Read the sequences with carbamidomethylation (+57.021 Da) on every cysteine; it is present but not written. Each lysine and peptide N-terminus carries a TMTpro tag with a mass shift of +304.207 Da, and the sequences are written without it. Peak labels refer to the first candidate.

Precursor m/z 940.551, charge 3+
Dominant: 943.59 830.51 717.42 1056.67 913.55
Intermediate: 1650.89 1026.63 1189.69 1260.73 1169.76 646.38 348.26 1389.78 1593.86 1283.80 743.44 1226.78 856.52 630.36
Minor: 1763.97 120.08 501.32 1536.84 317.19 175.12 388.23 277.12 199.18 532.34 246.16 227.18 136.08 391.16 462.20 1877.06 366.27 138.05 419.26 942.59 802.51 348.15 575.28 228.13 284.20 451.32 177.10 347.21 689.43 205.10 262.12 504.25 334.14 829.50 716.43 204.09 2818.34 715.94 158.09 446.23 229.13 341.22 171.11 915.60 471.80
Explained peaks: 120.08 is Imm-F, 136.08 is Imm-Y, 158.09 is y1-NH3, 171.11 is internal-IG, 175.12 is y1, 177.10 is internal-GF-CO, 199.18 is internal-LL-CO, 205.10 is internal-GF, 227.18 is internal-LL, 228.13 is internal-IN, 229.13 is y2-NH3, 246.16 is y2, 262.12 is internal-GGF, 277.12 is internal-FE, 284.20 is internal-IIG, 317.19 is y3, 334.14 is internal-GFE, 341.22 is internal-IIGG, 348.15 is internal-FEA, 388.23 is y4, 391.16 is internal-GGFE, 419.26 is b1, 501.32 is y5, 532.34 is b2, 630.36 is y6, 646.38 is b3, 689.43 is a4, 717.42 is b4, 743.44 is y7, 802.51 is a5, 830.51 is b5, 856.52 is y8, 913.55 is y9, 915.60 is a6, 943.59 is b6, 1026.63 is y10, 1056.67 is b7, 1169.76 is b8, 1189.69 is y11, 1226.78 is b9, 1260.73 is y12, 1283.80 is b10, 1389.78 is y13, 1536.84 is y14, 1593.86 is y15, 1650.89 is y16, 1763.97 is y17, 1877.06 is y18
Candidates, best first: {"NINALLIIGGFEAYLGLLELAAAR": "secure"}
Modifications: only the fixed ones
Calculated mass: 2818.6281 Da
Share of listed intensity explained: 94%
Organism: Rattus norvegicus
Measured neutral mass: 2818.631 Da
Stretches of unproven order: none

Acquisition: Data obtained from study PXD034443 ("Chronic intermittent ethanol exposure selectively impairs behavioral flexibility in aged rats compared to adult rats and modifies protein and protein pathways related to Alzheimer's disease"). This one is from Rattus norvegicus. The sample: material: hippocampus; time: aged (70 weeks old at start); tmt mix: ethanol gavage and water gavage rats; fraction: 3. Proteolysis: trypsin. For these measurements the instrument was Q Exactive HF.